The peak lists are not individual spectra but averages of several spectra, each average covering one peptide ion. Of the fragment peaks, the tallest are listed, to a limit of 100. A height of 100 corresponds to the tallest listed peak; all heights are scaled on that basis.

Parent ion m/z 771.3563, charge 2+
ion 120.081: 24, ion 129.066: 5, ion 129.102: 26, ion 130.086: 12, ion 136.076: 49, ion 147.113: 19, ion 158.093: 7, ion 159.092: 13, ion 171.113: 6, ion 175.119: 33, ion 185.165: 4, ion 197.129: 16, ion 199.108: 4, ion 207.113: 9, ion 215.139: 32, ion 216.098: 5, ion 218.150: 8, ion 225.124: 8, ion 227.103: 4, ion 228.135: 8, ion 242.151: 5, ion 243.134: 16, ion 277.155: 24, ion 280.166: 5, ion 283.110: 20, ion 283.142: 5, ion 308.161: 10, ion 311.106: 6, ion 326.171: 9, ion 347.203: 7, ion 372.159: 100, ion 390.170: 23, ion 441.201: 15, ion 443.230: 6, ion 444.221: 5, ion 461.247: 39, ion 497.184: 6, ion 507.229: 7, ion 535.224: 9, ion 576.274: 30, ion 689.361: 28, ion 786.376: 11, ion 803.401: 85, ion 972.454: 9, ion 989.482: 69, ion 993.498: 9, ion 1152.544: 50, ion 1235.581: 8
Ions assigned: 136.076 immonium Y | 158.093 y1-NH3 | 159.092 immonium W | 175.119 y1 | 215.139 a2 | 216.098 internal NT | 225.124 b2-H2O | 228.135 internal NL | 243.134 b2 | 283.110 internal M(+15.99)Y-CO | 311.106 internal M(+15.99)Y | 326.171 b3-CH4SO | 347.203 y3 | 372.159 b3-H2O | 390.170 b3 | 443.230 y4-H2O | 444.221 y4-NH3 | 461.247 y4 | 497.184 internal M(+15.99)YW | 535.224 b4-H2O | 576.274 y5 | 689.361 y6 | 786.376 y7-NH3 | 803.401 y7 | 972.454 y8-NH3 | 989.482 y8 | 1152.544 y9 | 1235.581 y10-CH4SO
Candidates, best first: {"ELM(+15.99)YWNLDNTAR": "almost certain, 99%"}
Theoretical neutral mass: 1540.6980 Da; Cleavages seen: 9 of 11

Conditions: Sample from Escherichia coli. Which fragmentation method? HCD.